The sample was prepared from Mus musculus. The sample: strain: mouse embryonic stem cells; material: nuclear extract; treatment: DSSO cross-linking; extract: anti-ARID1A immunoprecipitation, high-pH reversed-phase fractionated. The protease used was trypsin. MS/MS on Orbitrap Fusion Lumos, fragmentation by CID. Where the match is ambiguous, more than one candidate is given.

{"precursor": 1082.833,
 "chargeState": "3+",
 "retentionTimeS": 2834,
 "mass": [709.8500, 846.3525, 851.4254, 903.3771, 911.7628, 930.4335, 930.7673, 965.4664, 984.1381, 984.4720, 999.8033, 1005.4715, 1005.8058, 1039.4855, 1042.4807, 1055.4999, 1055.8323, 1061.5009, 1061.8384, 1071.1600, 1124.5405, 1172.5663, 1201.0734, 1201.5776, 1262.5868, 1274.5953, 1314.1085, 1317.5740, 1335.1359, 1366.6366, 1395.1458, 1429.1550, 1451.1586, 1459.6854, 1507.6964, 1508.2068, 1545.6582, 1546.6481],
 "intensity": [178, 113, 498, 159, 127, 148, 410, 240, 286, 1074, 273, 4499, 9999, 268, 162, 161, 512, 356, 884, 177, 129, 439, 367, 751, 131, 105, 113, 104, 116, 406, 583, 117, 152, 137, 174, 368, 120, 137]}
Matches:
1. MTPQGPSM[Oxidation]GPPGYGGNPSVRPGLAQSGM[Oxidation]DQSR	probable
Mods: oxidation on M8 and oxidation on M28
Molecular formula: C133H212N42O47S3
Explained intensity: 82%
Protein match: SWI/SNF-related matrix-associated actin-dependent regulator of chromatin subfamily D member 1 (Smarcd1, Q61466)
Protein positions: 69-100
Observed mass: 3245.477 Da
Order taken from the database: M1-T2, P3-Q4, P6-S7, P10-Y13, G14-N16, P17-V19, P21-D29, Q30-R32
Fragment annotation: 1262.5868 = y12, 709.8500 = y13++ +R, 851.4254 = y16++ +PSV, 965.4664 = y19++ +GGN, 1172.5663 = y23++, 1201.0734 = y24++ +G, 1274.5953 = y25++ +M[Oxidation], 1366.6366 = y27++ +PS, 1395.1458 = y28++ +G, 1507.6964 = y30++ +PQ, 1005.4715 = y30+++, 846.3525 = b8, 903.3771 = b9 +G, 1317.5740 = b13, 1545.6582 = b16 +GGN, 1429.1550 = b29++, 1061.5009 = precursor-CH4SO+++, 1005.8058 = y30+++ M+1, 1061.8384 = precursor-CH4SO+++ M+1, 1201.5776 = y24++ M+1, 1508.2068 = y30++ M+1